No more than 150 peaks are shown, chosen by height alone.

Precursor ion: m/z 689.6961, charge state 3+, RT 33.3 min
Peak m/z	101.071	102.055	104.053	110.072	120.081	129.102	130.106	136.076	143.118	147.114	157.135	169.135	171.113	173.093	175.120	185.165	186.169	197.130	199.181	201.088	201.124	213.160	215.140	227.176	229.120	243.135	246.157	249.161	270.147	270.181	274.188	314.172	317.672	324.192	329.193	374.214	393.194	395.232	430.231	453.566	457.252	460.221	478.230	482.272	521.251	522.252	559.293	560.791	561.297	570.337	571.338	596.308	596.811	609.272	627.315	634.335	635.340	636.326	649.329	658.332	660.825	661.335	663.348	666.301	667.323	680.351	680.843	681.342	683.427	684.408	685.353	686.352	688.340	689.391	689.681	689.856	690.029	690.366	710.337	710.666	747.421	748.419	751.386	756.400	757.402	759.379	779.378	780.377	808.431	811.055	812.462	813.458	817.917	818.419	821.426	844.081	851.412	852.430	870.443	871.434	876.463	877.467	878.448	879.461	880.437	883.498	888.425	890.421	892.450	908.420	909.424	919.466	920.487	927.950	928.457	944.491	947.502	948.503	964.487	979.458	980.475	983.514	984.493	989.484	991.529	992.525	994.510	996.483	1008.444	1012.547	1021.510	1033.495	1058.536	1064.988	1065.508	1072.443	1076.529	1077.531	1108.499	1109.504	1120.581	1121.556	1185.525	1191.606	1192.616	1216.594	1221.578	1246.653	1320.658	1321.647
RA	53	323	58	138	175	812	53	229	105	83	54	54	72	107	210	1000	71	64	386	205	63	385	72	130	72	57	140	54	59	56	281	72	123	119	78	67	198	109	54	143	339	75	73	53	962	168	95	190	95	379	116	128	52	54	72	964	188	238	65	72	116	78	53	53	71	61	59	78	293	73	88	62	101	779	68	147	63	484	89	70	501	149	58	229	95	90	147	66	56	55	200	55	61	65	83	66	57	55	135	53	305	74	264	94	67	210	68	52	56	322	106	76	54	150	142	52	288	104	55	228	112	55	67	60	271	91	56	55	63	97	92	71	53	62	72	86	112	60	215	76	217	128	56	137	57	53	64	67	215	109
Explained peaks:
175.120: y1
246.157: y2
393.194: y3
521.251: y4
634.335: y5
317.672: y5 2+
747.421: y6
374.214: y6 2+
876.463: y7
947.502: y8
1246.653: y11
817.917: y14 2+
984.493: y17 2+
213.160: b2
270.181: b3
821.426: b7
878.448: b8
991.529: b9
1120.581: b10
560.791: b10 2+
1191.606: b11
596.308: b11 2+
1320.658: b12
660.825: b12 2+
329.193: y3-CH4SO
457.252: y4-CH4SO
570.337: y5-CH4SO
812.462: y7-CH4SO
883.498: y8-CH4SO
1012.547: y9-CH4SO
1058.536: y9-H2O
185.165: a2
143.118: internal IG-CO
171.113: internal IG
173.093: internal EA-CO
199.181: internal LI-CO
201.088: internal EA
215.140: internal LE-CO
227.176: internal LI
243.135: internal LE
314.172: internal LEA
460.221: internal IQM(ox)A
478.230: internal GYKE
101.071: Q immonium
102.055: E immonium
104.053: M immonium
136.076: Y immonium
186.169: a2 isotope
522.252: y4 isotope
561.297: b10 2+ isotope
571.338: y5-CH4SO isotope
596.811: b11 2+ isotope
635.340: y5 isotope
748.419: y6 isotope
813.458: y7-CH4SO isotope
818.419: y14 2+ isotope
877.467: y7 isotope
948.503: y8 isotope
992.525: b9 isotope
1192.616: b11 isotope
Top hit: VIGYKEMGLEAELIQM(ox)AR - confident, 99%
Elemental formula: C90H151N23O28S2; Calculated mass: 2066.0540 Da; Explained intensity: 54%; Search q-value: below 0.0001; From protein: Pyridoxal 5'-phosphate synthase subunit PdxS (pdxS, Q6M115); Residues: 174-191; Taxon: Methanococcus maripaludis; Order not shown by the fragments: K5-M7

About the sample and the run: Species in the dataset: Nitratidesulfovibrio vulgaris str. Hildenborough and Methanococcus maripaludis S2. Sample conditions: treatment: monoculture; material: whole cells; medium: CCMA medium, anaerobic, 37 °C; time: stationary phase. Peptides were produced with trypsin as the protease. Measured on Orbitrap Exploris 480 (HCD).